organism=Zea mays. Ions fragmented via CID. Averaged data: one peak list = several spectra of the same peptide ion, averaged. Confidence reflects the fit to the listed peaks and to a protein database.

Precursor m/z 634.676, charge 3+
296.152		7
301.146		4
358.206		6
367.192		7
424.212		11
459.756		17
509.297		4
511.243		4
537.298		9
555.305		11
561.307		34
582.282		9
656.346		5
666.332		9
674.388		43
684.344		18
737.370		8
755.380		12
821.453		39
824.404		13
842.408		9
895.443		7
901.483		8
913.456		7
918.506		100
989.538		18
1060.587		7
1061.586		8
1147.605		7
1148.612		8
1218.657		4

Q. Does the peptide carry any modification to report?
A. The answer is no.

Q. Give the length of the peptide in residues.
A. Peptide length = 18 residues.

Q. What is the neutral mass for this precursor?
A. 1901.006 Da. Working: subtract the proton mass 1.00728 from the m/z, then multiply by 3.

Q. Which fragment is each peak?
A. y4 at 561.307, y5 at 674.388, y6 at 821.453, y7 at 918.506, y7^2 at 459.756, y8 at 989.538, y9 at 1060.587, y10 at 1147.605, y11 at 1218.657, b6 at 555.305, b7 at 684.344, b8 at 755.380, b9 at 842.408, b10 at 913.456, y3-17 at 358.206, y7-17 at 901.483, b3-18 at 296.152, b4-18 at 367.192, b5-18 at 424.212, b6-18 at 537.298, b7-18 at 666.332, b8-18 at 737.370, b9-18 at 824.404, b10-18 at 895.443, a7 at 656.346, int ASAA at 301.146, y9+i at 1061.586, y10+i at 1148.612

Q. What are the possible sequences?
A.
1. ELAAGLEASAAPFLWSLR (confidence 99%)

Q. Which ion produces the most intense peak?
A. m/z 918.506 is identified as y7, representing the last 7 residues (PFLWSLR), charge 1+.